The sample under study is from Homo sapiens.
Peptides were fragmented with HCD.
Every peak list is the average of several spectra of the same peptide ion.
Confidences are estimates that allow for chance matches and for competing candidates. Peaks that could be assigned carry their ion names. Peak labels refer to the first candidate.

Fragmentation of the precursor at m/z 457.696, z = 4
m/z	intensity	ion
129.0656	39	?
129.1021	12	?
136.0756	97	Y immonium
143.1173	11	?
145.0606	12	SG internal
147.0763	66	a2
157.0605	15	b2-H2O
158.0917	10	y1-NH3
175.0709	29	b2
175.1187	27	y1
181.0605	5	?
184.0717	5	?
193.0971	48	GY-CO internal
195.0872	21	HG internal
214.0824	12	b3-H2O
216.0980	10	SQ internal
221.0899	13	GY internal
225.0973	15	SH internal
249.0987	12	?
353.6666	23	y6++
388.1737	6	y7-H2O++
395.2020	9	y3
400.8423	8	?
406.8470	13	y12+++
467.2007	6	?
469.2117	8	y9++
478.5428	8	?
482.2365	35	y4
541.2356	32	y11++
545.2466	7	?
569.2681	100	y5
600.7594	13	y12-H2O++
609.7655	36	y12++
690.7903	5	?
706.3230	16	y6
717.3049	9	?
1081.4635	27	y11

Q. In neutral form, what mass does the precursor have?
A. 1826.755 Da, the result of (m/z minus 1.00728) times 4.

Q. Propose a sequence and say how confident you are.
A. SSGYSQHGSGSSHSSGYR
Confidence: 99%